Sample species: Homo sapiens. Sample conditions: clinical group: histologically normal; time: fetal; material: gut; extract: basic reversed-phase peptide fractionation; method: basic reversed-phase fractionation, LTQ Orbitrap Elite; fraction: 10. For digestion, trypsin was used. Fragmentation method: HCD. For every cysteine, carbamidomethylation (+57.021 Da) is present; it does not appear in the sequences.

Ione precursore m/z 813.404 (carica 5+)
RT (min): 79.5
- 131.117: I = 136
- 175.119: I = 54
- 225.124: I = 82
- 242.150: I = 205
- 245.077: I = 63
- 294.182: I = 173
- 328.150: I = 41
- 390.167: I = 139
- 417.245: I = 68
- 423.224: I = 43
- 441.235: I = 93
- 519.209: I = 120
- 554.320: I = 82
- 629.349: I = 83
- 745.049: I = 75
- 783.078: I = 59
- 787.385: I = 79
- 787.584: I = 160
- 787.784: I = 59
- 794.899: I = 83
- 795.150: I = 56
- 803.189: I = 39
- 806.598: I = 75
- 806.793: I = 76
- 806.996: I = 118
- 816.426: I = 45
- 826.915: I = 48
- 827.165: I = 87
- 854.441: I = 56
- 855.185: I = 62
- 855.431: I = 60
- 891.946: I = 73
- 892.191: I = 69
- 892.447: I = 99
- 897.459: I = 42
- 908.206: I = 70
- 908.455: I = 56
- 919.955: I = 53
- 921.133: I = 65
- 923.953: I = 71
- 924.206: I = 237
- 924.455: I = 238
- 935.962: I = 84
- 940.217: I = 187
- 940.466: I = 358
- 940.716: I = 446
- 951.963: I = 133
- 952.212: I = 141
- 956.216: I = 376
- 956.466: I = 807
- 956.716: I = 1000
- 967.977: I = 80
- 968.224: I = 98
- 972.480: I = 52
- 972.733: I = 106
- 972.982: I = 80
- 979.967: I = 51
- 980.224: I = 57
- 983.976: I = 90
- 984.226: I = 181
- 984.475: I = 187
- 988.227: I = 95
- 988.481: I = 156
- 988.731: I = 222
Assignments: y1 175.119 | b2-17 225.124 | b2 242.150 | y3 417.245 | y11^2 629.349 | y19^3 745.049 | y21^3 816.426 | y22^3 854.441 | y23^3 897.459 | y24^3 921.133 | b16^2 979.967
Call: LQEEM[+15.9949]LQREEAENTLQSFRQDVDNASLARLDLER 0.90
Modified residues: oxidation on M5 | Molecular formula: C168H276N52O63S | Calculated mass: 4061.9712 Da | Backbone bonds with an ion: 10 of 33 | Precursor neutral mass: 4061.984 Da | Order not fixed by the main ion series: L1-Q2, E3-E10, T14-L15, S17-D23, N24-D31, L32-E33